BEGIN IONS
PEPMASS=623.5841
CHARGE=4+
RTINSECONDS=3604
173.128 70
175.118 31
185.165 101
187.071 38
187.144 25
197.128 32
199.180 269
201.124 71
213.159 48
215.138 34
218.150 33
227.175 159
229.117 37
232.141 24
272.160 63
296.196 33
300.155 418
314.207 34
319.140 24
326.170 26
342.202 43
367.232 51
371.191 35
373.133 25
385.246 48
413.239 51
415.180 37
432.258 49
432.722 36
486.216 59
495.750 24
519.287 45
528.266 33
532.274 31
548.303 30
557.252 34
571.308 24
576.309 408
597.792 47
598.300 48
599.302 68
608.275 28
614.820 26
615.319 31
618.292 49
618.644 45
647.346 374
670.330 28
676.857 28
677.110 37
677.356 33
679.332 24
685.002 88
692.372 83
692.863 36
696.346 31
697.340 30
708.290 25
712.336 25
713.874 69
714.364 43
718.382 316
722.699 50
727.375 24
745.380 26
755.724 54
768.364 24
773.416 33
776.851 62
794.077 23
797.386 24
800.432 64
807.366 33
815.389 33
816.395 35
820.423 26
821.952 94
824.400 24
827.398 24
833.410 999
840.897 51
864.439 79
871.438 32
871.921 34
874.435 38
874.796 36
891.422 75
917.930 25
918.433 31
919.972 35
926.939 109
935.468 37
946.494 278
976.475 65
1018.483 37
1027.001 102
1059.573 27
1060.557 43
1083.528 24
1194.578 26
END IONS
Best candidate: LLVITVATKENDGFHRFMNSAK (near certain, 99%)
Formula: C111H179N31O32S; Monoisotopic mass: 2490.3053 Da; Intensity explained: 24%; Bonds covered: 13 of 21; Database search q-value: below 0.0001; Protein: Procollagen-lysine,2-oxoglutarate 5-dioxygenase 2 (Plod2, Q9R0B9); Location: 39-60; Taxon: Mus musculus; Precursor neutral mass: 2490.307 Da
Assigned peaks: 199.180 [a2], 201.124 [y2-NH3], 218.150 [y2], 227.175 [b2], 272.160 [internal-TVA], 296.196 [internal-VIT-H2O], 314.207 [internal-VIT], 385.246 [internal-ITVA], 495.750 [y8++], 597.792 [y10++], 618.292 [y16+++], 679.332 [y6-H2O], 685.002 [y18+++], 697.340 [y6], 712.336 [y12++], 722.699 [y19+++], 755.724 [y20+++], 776.851 [y13++], 840.897 [y14++], 891.422 [y15++], 917.930 [y16-H2O++], 918.433 [y16-NH3++], 926.939 [y16++], 976.475 [y17++], 1018.483 [y18-NH3++], 1027.001 [y18++], 1083.528 [y19++], 1194.578 [y10]

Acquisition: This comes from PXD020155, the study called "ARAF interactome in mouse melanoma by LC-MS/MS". Origin (species): Mus musculus. Experimental condition: strain: NRAS-mutated mouse melanoma cells; material: cultured melanoma cells; medium: HAM F-12 with 10% fetal bovine serum; extract: anti-ARAF immunoprecipitation, on-bead tryptic digest. Protein cleavage by trypsin. Peptides were fragmented with HCD and the spectra were recorded on Q Exactive HF-X.